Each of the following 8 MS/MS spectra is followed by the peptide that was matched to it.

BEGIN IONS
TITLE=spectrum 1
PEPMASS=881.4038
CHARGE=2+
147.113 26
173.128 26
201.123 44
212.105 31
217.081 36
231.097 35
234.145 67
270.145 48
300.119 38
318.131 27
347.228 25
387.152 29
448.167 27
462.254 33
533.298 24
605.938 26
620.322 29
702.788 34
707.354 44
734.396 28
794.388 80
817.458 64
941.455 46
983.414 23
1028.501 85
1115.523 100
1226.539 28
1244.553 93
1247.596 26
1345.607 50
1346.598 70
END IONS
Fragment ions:
ion	m/z
y1 +K	147.113
y2 +S	234.145
y3 +I	347.228
y4 +D	462.254
y5 +A	533.298
y6 +S	620.322
y7 +S	707.354
y8 +S	794.388
y9 +F	941.455
y10 +S	1028.501
y11 +S	1115.523
y12 +E	1244.553
y13 +T	1345.607
b2 +LS	201.123
y12-H2O	1226.539
b3-H2O	270.145
a2	173.128
int(SE)	217.081
int(ET)	231.097
int(SET-H2O)	300.119
int(SET)	318.131
Possible identities:
#1 LSSETESSFSSSADISK (99%)
Matched intensity: 73%
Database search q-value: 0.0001
Protein: Histone-lysine N-methyltransferase 2C (KMT2C, Q8NEZ4)
Protein's organism: Homo sapiens

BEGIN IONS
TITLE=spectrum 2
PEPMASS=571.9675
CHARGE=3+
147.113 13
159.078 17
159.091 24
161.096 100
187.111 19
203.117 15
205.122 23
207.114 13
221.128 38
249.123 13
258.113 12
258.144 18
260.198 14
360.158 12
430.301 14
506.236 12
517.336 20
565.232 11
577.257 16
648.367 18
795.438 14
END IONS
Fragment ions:
ion	m/z
y1 +K	147.113
y2 +I	260.198
y4 +AV	430.301
y5 +S	517.336
y6 +M	648.367
y7 +F	795.438
b2 +TF	249.123
b5 +EQA	577.257
b3-H2O	360.158
a2	221.128
int(SAV)	258.144
Possible identities:
#1 TFEQALTGAFMSAVIK (99%)
Matched intensity: 44%
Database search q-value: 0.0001
Protein: Transformation/transcription domain-associated protein (TRRAP, Q9Y4A5)
Protein's organism: Homo sapiens

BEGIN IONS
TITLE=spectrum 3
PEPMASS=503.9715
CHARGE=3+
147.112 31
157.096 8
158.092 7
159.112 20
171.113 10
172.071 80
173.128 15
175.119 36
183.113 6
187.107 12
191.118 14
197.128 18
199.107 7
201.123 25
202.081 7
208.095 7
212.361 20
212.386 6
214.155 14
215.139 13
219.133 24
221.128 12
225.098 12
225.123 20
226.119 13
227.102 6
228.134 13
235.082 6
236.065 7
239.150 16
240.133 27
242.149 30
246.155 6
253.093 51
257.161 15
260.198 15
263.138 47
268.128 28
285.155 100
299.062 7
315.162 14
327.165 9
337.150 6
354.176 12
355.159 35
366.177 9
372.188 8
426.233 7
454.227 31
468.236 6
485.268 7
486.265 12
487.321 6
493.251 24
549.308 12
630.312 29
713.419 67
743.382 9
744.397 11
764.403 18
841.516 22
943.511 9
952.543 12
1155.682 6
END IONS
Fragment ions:
ion	m/z
y1 +K	147.112
y2 +I	260.198
y4 +QV	487.321
y6 +PE	713.419
y7 +K	841.516
y10 +SVQ	1155.682
b2 +LQ	242.149
y8-NH3	952.543
b2-NH3	225.123
a2	214.155
Possible identities:
#1 LQLSVQKPEQVIK (99%)
Matched intensity: 19%
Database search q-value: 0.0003
Protein: Mediator of RNA polymerase II transcription subunit 28 (MED28, Q9H204)
Protein's organism: Homo sapiens

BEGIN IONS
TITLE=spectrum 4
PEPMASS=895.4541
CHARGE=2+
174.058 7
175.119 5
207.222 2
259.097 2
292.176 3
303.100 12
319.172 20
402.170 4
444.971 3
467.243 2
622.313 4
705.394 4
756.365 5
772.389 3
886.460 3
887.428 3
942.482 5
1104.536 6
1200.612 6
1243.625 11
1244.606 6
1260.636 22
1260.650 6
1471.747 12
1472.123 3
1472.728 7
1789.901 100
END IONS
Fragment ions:
ion	m/z
y1 +R	175.119
y3 +SG	319.172
y7	756.365
y12	1260.650
b1 +(ac)-M	174.058
b2 +E	303.100
b3 +V	402.170
b13	1471.747
y12-NH3	1243.625
y12-NH3^2	622.313
p-H2O^2	886.460
p	1789.901
Possible identities:
#1 (ac)-MEVKPPPGRPQPDSGR (90%)
Matched intensity: 71%
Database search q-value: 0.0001
Protein: Heterogeneous nuclear ribonucleoprotein A3 (HNRNPA3, P51991)
Protein's organism: Homo sapiens

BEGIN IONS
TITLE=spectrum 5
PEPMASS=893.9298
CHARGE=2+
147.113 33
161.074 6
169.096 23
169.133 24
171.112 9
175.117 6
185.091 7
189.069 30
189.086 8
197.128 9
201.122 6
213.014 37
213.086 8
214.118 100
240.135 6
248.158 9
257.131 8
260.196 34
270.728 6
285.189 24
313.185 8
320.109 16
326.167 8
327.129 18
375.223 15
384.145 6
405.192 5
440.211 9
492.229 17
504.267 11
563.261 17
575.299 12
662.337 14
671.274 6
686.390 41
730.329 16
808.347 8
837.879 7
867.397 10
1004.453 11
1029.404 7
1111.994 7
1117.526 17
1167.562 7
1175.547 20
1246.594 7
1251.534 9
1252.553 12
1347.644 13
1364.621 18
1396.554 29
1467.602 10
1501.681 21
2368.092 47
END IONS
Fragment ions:
ion	m/z
y1 +K	147.113
y2 +T	248.158
y6	686.390
y11	1175.547
y12 +A	1246.594
y13 +T	1347.644
b2 +DP	213.086
b4 +GG	327.129
b5 +I	440.211
a2	185.091
Possible identities:
#1 DPGGITAGSTDEPPMLTK (90%)
Matched intensity: 19%
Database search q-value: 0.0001
Protein: B-cell CLL/lymphoma 7 protein family member C (BCL7C, Q8WUZ0)
Protein's organism: Homo sapiens

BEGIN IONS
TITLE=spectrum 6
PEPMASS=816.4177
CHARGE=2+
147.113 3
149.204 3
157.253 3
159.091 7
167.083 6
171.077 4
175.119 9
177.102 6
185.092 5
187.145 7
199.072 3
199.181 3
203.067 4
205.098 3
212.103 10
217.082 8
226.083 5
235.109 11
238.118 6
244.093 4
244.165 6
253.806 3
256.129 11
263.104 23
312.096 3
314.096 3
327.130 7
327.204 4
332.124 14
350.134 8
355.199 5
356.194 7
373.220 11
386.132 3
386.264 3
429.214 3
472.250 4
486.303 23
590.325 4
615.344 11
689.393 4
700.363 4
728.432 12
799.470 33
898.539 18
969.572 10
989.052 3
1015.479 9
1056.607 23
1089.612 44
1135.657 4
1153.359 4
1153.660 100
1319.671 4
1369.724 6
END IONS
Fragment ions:
ion	m/z
y1 +R	175.119
y3 +PT	373.220
y4 +L	486.303
y5 +E	615.344
y6 +L	728.432
y7 +A	799.470
y8 +V	898.539
y9 +A	969.572
y10 +S	1056.607
y11 +P	1153.660
y13 +SE	1369.724
b2 +FD	263.104
b3 +S	350.134
y3-NH3	356.194
y11-H2O	1135.657
b3-H2O	332.124
a2	235.109
int(PS-H2O)	167.083
int(PS)	185.092
int(SE-H2O)	199.072
int(DS)	203.067
int(SE)	217.082
int(PSA-H2O)	238.118
int(PSA)	256.129
int(PSAV)	355.199
Possible identities:
#1 FDSEPSAVALELPTR (99%)
Matched intensity: 68%
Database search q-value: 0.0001
Protein: Protein SON (SON, P18583)
Protein's organism: Homo sapiens

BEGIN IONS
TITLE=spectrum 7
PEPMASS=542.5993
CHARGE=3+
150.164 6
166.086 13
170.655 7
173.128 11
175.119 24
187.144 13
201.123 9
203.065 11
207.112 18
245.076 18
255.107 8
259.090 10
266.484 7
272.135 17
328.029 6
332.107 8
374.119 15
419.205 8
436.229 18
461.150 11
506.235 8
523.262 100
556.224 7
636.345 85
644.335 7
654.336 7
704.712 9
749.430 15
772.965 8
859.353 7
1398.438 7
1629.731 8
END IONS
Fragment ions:
ion	m/z
y1 +R	175.119
y3 +FN	436.229
y4 +S	523.262
y5 +L	636.345
y6 +I	749.430
b2 +LS	201.123
y2-NH3	272.135
y3-NH3	419.205
y4-NH3	506.235
b5-H2O	556.224
b8-H2O	859.353
a2	173.128
int(SD)	203.065
int(DE)	245.076
int(EE)	259.090
int(SDE)	332.107
int(DEE)	374.119
int(SDEE)	461.150
Possible identities:
#1 LSDEEMATILSFNR (90%)
Matched intensity: 75%
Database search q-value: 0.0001

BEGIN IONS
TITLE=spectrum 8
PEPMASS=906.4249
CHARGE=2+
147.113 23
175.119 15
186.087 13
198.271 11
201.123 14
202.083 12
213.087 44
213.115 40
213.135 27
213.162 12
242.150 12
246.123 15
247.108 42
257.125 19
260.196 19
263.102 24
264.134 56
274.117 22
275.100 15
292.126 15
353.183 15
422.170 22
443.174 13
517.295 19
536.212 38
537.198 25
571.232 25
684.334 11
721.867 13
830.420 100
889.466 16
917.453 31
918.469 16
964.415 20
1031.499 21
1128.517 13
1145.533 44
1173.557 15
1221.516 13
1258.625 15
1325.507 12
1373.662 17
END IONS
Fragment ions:
ion	m/z
y1 +K	147.113
y2 +I	260.196
y4 +EQ	517.295
y7 +PSE	830.420
y8 +S	917.453
y9 +N	1031.499
y10 +N	1145.533
y11 +I	1258.625
y12 +D	1373.662
b2 +QY	292.126
y10-NH3	1128.517
b2-H2O	274.117
b2-NH3	275.100
b3-NH3	422.170
b4-H2O	536.212
b4-NH3	537.198
b8-H2O	964.415
a2	264.134
int(NS)	202.083
int(QI)	242.150
int(FD)	263.102
int(PSEE)	443.174
int(PSEEQ)	571.232
Possible identities:
#1 QYFDINNSPSEEQIK (99%)
Matched intensity: 62%
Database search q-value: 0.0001
Protein: Zinc finger homeobox protein 3 (ZFHX3, Q15911)
Protein's organism: Homo sapiens

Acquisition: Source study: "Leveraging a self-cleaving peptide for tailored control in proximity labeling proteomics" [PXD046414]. The origin of the sample is Homo sapiens. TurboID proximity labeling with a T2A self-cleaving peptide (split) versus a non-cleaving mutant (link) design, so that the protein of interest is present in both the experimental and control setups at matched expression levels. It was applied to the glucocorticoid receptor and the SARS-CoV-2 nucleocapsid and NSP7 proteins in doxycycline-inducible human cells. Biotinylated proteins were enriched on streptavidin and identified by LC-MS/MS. Proteins were cut into peptides with trypsin. The peptides were measured on Q Exactive HF. Charge deconvolution was applied to those fragments whose charge was readable.